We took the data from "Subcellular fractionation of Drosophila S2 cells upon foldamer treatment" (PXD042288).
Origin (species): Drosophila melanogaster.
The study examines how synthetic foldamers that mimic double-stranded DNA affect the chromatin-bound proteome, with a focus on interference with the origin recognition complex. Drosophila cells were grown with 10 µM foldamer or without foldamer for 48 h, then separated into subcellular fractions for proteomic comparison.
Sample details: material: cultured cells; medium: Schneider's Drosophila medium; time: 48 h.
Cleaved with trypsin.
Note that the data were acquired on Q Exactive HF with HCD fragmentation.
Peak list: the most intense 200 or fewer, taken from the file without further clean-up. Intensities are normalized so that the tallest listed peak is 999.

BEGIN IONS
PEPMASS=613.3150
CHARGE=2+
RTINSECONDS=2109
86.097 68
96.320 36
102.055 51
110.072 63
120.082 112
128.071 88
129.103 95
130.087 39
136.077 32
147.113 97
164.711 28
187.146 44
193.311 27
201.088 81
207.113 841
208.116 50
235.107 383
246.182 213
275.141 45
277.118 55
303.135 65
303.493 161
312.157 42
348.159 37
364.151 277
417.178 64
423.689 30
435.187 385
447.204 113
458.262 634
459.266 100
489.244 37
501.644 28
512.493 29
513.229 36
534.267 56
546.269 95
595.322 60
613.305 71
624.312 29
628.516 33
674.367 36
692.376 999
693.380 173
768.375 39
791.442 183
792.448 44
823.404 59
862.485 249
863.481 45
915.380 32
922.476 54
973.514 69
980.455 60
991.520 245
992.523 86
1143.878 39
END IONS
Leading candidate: SFEAVPHPDVK, 0.99
Modifications: none; Chemical formula: C56H84N14O17; Calculated monoisotopic mass: 1224.6139 Da; Error: +1.3 ppm; Intensity explained: 84%; Source protein: protein-serine/threonine phosphatase (PpD3, Q9VH81); Precursor neutral mass: 1224.615 Da; Residues whose order the peaks leave open: S1-F2, P8-D9
Peak identities: 102.055 (E immonium) | 110.072 (H immonium) | 120.082 (F immonium) | 129.103 (y1-H2O) | 130.087 (y1-NH3) | 147.113 (y1) | 201.088 (internal EA) | 207.113 (a2) | 208.116 (a2 iso1) | 235.107 (b2) | 246.182 (y2) | 277.118 (internal FE) | 312.157 (internal PDV) | 348.159 (internal FEA) | 364.151 (b3) | 417.178 (b4-H2O) | 435.187 (b4) | 447.204 (internal PHPD) | 458.262 (y4) | 459.266 (y4 iso1) | 546.269 (internal PHPDV) | 595.322 (y5) | 674.367 (y6-H2O) | 692.376 (y6) | 693.380 (y6 iso1) | 768.375 (b7) | 791.442 (y7) | 792.448 (y7 iso1) | 862.485 (y8) | 863.481 (y8 iso1) | 973.514 (y9-H2O) | 980.455 (b9) | 991.520 (y9) | 992.523 (y9 iso1)